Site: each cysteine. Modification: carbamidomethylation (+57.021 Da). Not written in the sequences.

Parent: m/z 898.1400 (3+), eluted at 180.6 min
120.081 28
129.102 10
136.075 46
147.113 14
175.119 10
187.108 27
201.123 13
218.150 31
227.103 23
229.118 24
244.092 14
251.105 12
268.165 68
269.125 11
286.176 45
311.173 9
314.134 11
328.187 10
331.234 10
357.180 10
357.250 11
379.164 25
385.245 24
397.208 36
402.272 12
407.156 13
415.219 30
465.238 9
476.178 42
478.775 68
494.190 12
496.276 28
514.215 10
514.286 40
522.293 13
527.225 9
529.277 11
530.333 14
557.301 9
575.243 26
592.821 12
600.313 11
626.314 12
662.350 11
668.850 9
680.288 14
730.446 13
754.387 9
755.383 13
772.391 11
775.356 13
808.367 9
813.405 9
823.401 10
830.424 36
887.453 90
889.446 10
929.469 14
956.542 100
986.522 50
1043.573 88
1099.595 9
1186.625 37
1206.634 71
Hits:
1) VSVVEPGNFIAATSLYSPESIQAIAK via the M+1 peak | 90%
Modified residues: none
Molecular formula: C122H195N29O39
Backbone bonds with an ion: 14 of 25
Source protein: D-beta-hydroxybutyrate dehydrogenase, mitochondrial (BDH1, Q02338)
Organism: Homo sapiens
Peak labels: 956.542 (y9), 1043.573 (y10), 1206.634 (y11), 478.775 (y9 2+), 268.165 (b3-H2O), 136.075 (imm. Y), 286.176 (b3), 514.286 (b5), 218.150 (y2), 415.219 (internal SVVE), 496.276 (b5-H2O), 120.081 (imm. F), 187.108 (b2), 385.245 (b4), 229.118 (internal VE), 227.103 (internal EP), 147.113 (y1), 929.469 (b9), 530.333 (y5), 522.293 (y10 2+), 730.446 (y7), 201.123 (y2-NH3), 251.105 (internal YS), 402.272 (y4), 626.314 (internal PESIQA), 529.277 (internal PGNFI), 357.250 (a4), 600.313 (internal PGNFIA), 314.134 (internal SPE), 269.125 (internal PGN), 331.234 (y3), 328.187 (internal VVE), 129.102 (y1-H2O), 465.238 (internal TSLY)

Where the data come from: Sample origin: Homo sapiens. Digestion was done with trypsin. MS2 fragmentation method: HCD.